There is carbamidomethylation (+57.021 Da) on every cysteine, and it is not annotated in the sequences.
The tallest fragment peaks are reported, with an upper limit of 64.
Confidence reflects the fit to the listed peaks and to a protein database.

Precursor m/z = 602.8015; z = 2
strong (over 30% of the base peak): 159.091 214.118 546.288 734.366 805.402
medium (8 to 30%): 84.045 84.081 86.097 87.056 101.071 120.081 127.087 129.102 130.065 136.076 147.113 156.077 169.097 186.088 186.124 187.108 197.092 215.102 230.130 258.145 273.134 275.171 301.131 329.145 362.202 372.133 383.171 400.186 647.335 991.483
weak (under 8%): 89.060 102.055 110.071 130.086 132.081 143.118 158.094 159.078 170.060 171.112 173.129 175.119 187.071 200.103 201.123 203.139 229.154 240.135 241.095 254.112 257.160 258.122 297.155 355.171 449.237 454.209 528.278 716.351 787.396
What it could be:
#1 VNWASTPSSQK (confident)
Molecular formula: C52H81N15O18
Calculated monoisotopic mass: 1203.5884 Da
Share of listed intensity explained: 68%
Bond coverage: 9 of 10
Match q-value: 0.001
Protein's organism: Danio rerio
Interpreted peaks: 147.113 (y1), 275.171 (y2), 362.202 (y3), 449.237 (y4), 546.288 (y5), 647.335 (y6), 734.366 (y7), 805.402 (y8), 991.483 (y9), 214.118 (b2), 129.102 (y1-18), 130.086 (y1-17), 257.160 (y2-18), 258.145 (y2-17), 528.278 (y5-18), 716.351 (y7-18), 787.396 (y8-18), 197.092 (b2-17), 383.171 (b3-17), 454.209 (b4-17), 186.124 (a2), 159.078 (int(AS)), 230.130 (int(WA-28)), 258.122 (int(WA)), 273.134 (int(NW-28)), 301.131 (int(NW)), 84.045 (immonium Q-17), 84.081 (immonium K-17), 87.056 (immonium N), 101.071 (immonium Q), 159.091 (immonium W)

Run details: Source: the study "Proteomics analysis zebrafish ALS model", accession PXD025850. The sample under study is from Danio rerio. Proteomics of 6 day old zebrafish larvae comparing a stable C9orf72 knockdown line (C9-miR, synthetic miRNA) with wild-type siblings. The study asks how reduced C9orf72 function alters the larval proteome in an ALS/FTD model. Recorded for this sample: material: whole larvae; time: 6 days post fertilization. The enzyme used for digestion was trypsin. Instrument of acquisition: Q Exactive.